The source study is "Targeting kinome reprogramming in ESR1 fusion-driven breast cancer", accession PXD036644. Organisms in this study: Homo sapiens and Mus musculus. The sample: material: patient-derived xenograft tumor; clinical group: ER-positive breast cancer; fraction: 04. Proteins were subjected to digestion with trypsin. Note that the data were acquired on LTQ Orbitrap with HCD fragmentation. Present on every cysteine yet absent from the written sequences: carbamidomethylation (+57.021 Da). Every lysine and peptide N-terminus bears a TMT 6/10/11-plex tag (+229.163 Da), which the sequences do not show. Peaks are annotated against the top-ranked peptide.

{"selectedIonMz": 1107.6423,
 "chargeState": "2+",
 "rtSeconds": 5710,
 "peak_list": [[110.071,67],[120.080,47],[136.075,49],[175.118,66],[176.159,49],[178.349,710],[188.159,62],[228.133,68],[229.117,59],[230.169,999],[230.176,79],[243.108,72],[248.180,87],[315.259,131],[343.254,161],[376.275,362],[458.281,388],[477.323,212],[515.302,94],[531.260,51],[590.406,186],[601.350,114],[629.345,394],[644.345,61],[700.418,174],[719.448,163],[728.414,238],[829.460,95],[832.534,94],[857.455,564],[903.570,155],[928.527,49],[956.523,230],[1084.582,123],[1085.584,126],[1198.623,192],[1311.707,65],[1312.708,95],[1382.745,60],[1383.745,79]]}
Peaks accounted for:
mz,ion
230.169,cleaved tag
857.455,b6
629.345,b4
458.281,b2
376.275,y1
728.414,b5
956.523,b7
477.323,y2
1198.623,b9
590.406,y3
700.418,a5
719.448,y4
343.254,b1
903.570,y6
315.259,a1
1085.584,b8 13C
1084.582,b8
601.350,a4
1312.708,b10 13C
829.460,a6
832.534,y5
515.302,b3
1383.745,b11 13C
243.108,int(QN)
228.133,int(VQ)
1311.707,b10
1382.745,b11
229.117,int(VE)
928.527,a7
ID: LDGNVEVQNIAIELTK
How sure: near certain, 99%
Could also be: none
Elemental formula: C92[13C]8H170N22[15N]2O31 | Calculated mass: 2213.2673 Da | Explained intensity: 81% | Bonds covered: 15 of 15 | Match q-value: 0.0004 | Species: Mus musculus